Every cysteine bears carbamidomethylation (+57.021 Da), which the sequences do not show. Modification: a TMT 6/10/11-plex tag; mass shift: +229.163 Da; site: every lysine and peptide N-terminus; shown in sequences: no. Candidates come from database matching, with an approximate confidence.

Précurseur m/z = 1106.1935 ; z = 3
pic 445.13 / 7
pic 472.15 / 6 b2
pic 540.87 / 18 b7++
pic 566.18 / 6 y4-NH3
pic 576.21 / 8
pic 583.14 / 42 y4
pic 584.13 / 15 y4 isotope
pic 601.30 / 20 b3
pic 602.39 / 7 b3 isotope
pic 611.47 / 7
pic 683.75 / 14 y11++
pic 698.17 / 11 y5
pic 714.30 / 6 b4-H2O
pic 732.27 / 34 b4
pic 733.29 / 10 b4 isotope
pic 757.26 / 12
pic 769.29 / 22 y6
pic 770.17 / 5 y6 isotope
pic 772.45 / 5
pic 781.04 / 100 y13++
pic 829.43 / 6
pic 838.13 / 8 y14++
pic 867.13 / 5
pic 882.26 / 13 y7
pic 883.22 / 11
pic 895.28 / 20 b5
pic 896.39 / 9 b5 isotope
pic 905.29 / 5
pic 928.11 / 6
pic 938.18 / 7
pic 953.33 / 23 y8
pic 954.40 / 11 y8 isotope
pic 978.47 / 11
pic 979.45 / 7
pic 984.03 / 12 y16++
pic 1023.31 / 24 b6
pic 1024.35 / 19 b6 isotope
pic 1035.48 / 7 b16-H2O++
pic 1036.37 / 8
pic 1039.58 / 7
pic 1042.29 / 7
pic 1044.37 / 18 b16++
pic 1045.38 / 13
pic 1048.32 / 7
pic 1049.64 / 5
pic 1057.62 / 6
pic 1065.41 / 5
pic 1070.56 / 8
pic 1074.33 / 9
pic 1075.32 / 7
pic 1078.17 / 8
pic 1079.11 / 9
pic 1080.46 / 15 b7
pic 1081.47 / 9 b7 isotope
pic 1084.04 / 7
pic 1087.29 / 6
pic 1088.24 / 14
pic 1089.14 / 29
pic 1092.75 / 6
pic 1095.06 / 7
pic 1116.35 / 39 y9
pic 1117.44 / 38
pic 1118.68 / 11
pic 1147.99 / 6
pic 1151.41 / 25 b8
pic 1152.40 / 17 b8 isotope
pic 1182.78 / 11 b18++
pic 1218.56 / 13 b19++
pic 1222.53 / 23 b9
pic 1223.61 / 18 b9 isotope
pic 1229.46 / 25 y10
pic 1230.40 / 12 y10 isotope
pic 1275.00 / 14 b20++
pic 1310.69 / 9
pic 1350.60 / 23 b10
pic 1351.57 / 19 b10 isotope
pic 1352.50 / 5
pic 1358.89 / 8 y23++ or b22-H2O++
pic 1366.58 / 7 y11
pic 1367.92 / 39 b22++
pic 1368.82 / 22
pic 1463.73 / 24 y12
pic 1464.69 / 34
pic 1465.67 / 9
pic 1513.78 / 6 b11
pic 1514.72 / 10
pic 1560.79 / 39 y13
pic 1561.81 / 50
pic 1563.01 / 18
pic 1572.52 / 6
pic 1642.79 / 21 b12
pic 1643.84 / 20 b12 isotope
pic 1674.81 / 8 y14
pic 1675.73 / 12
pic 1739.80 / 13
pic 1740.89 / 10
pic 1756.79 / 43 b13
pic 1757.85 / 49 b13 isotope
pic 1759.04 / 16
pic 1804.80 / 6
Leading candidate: EIEMYQGAAQYENPPHIYALADNMYR
Est. probability: 99%
Mods: only the fixed ones; Precursor mass error: +1.7 ppm; Share of listed intensity explained: 65%; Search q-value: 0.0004; From protein: Unconventional myosin-Ie (MYO1E, Q12965); Organism: Homo sapiens

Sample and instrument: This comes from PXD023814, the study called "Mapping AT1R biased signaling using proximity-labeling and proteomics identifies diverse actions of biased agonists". Organism of origin: Homo sapiens. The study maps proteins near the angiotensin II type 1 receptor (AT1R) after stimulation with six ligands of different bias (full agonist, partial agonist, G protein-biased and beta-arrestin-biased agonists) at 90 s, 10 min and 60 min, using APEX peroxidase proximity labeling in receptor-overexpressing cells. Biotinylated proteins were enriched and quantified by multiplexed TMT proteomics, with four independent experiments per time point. Recorded for this sample: material: cells (streptavidin-enriched proximity-labeled proteins); genotype: doxycycline-inducible AT1R-APEX overexpression; extract: biotin-streptavidin enrichment; method: TMT multiplexed labeling, Orbitrap. Protease used: trypsin. Fragmentation type: CID. Expect fragment mass errors of up to 0.5 m/z.